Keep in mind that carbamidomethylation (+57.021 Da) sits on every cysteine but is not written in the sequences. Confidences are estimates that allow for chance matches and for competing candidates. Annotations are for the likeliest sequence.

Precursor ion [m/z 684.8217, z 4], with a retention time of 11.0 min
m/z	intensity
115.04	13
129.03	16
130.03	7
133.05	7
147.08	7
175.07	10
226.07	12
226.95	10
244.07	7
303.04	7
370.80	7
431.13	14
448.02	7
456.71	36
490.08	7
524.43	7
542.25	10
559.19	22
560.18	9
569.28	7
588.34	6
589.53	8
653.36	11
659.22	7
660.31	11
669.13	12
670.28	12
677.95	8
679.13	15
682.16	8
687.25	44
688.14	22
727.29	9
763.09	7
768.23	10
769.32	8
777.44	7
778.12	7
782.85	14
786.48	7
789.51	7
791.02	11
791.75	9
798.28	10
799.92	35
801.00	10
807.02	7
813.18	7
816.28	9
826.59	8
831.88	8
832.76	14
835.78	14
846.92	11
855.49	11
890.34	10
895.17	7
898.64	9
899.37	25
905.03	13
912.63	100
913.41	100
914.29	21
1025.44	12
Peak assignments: y1 (175.07); y2 (303.04); y3 (431.13); y4 (559.19); y5 (687.25); y7++ (456.71); y14++ (898.64); b2 (244.07); b13++ (799.92); b15++ (912.63); y6-NH3 (798.28); b2-H2O (226.07); b7-NH3 (768.23); y20+++ or y13-H2O++ (831.88); y4 isotope (560.18); y5 isotope (688.14)
Putative peptide: DQQLNADRDREQEPEPQQQQQR - almost certain, 99%
Mods: none; Molecular formula: C108H174N40O44; Calculated monoisotopic mass: 2735.2608 Da; Explained intensity: 38%; Backbone bonds with an ion: 9 of 21; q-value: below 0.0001; From protein: Supporter of activation of yellow protein (e(y)3, Q9VWF2); Position in protein: 77-98; Organism: Drosophila melanogaster; Observed mass: 2735.258 Da; Residues the ladder does not order: D1-Q2, Q3-R8, D9-E13, P14-E15, P16-Q17

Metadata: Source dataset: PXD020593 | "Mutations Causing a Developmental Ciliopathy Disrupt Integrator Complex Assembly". The study's record names Drosophila melanogaster and Homo sapiens. The study identifies INTS13 germline variants in families with an oral-facial-digital ciliopathy and tests how they affect Integrator complex assembly. These runs are affinity pull-downs from nuclear extracts of S2 cells expressing tagged wild-type INTS13, the two patient-derived INTS13 variants, or INTS15, compared with control pull-downs, to identify co-purifying Integrator subunits. Conditions of this sample: strain: S2. Enzyme: trypsin. Acquisition was done on Orbitrap Fusion. Fragments were measured at unit resolution, so match them within 0.5 m/z.